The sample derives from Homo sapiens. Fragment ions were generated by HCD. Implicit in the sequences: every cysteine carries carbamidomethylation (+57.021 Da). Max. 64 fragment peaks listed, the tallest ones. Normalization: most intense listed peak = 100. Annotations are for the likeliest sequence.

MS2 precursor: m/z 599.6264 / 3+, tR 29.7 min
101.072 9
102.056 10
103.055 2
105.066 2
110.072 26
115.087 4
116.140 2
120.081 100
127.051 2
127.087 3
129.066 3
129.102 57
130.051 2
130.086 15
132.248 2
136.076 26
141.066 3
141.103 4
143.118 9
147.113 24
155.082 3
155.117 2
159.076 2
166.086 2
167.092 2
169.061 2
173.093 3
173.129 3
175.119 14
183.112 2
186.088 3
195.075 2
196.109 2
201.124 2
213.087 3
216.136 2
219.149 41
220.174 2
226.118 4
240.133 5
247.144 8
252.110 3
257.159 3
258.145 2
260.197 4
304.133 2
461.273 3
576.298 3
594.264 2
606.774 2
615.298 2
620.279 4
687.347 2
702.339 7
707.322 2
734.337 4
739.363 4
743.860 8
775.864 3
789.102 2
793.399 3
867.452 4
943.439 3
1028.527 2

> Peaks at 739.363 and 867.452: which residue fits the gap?
A difference of 128.089 is observed; it matches lysine (K), residue mass 128.095.

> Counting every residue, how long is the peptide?
Peptide length = 15 residues.

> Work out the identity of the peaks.
147.113 -> y1, 260.197 -> y2, 461.273 -> y4, 576.298 -> y5, 739.363 -> y6, 867.452 -> y7, 775.864 -> y13^2, 247.144 -> b2, 129.102 -> y1-H2O, 130.086 -> y1-NH3, 615.298 -> y10-H2O^2, 219.149 -> a2, 173.129 -> int SL-CO, 183.112 -> int SL-H2O, 201.124 -> int SL, 240.133 -> int EK-H2O, 252.110 -> int NH, 258.145 -> int EK, 304.133 -> int VM(+15.99)G, 102.056 -> E immonium, 110.072 -> H immonium, 120.081 -> F immonium, 136.076 -> Y immonium

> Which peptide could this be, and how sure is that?
FVM(+15.99)GVNHEKYDNSLK [0.99]

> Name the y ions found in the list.
y1, y2, y4, y5, y6, y7 and y13.

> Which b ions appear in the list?
b2.

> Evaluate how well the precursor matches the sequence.
Calc. m/z 599.6260, error +0.6 ppm.

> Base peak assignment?
Identity of m/z 120.081: F immonium - the immonium ion of phenylalanine.